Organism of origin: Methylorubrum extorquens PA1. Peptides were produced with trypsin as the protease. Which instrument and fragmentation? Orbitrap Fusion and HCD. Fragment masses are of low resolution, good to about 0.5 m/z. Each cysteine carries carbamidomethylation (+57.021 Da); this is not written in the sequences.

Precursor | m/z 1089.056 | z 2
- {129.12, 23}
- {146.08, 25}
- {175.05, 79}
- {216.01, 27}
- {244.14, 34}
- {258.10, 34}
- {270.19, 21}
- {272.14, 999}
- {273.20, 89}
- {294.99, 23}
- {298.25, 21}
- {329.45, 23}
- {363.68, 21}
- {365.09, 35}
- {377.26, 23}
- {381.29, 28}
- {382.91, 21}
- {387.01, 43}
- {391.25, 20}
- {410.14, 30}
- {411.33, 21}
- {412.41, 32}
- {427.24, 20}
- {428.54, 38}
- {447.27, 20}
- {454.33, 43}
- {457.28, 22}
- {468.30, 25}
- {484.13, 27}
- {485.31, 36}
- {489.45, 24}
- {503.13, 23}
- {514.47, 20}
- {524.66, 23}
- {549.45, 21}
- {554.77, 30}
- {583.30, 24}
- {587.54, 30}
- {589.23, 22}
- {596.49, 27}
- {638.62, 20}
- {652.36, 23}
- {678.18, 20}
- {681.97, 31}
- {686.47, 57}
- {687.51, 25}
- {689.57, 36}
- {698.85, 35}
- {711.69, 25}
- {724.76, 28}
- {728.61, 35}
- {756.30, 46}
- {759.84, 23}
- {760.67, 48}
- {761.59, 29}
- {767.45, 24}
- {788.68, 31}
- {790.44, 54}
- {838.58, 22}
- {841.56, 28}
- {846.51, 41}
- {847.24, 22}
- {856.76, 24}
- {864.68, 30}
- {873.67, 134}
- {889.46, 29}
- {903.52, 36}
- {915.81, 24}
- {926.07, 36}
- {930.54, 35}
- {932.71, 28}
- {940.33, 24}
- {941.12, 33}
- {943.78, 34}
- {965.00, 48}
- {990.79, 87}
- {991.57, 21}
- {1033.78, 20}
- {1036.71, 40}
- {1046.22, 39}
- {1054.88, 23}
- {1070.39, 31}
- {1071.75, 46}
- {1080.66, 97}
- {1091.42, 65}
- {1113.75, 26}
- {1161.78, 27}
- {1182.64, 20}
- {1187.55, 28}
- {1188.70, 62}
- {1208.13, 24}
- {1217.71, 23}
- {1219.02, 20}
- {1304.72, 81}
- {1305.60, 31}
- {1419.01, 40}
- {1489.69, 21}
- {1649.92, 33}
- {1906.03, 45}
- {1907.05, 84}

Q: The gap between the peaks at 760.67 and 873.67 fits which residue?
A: The gap comes to 113.00. The residue that fits is leucine or isoleucine (L/I), residue mass 113.08.

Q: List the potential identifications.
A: KEVATCAISGAVGTFANIDPR
How sure: almost certain

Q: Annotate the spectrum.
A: y2 at 272.14, y9 at 990.79, y12 at 1217.71, y13 at 1304.72, b4 at 428.54, b6 at 689.57, b7 at 760.67, b8 at 873.67, b19 at 1906.03, y5-H2O at 596.49, a3 at 329.45, a9 at 932.71, b7 iso1 at 761.59, y13 iso1 at 1305.60

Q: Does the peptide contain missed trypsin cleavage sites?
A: 1 skipped, after K1.